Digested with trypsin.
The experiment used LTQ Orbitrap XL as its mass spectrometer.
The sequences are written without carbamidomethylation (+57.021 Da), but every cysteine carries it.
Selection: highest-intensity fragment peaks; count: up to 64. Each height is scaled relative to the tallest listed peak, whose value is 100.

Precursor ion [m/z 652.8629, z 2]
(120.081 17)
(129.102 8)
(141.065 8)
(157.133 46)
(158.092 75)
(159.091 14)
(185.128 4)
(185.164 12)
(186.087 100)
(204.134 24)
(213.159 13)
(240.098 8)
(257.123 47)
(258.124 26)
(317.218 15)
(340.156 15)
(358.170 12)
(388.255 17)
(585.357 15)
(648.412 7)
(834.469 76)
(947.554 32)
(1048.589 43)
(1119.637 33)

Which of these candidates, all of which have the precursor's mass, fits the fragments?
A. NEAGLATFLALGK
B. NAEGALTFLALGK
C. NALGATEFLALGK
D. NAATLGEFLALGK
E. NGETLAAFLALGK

(D)
The counts of b and y ions that match are 4 for A, 6 for B, 6 for C, 10 for D and 4 for E.

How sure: confident
Ions assigned:
120.081 → imm. F
129.102 → y1-H2O
157.133 → int LA-CO
158.092 → a2
185.128 → int LA
186.087 → b2
204.134 → y2
240.098 → b3-NH3
257.123 → b3
317.218 → y3
358.170 → b4
388.255 → y4
648.412 → y6
834.469 → y8
947.554 → y9
1119.637 → y11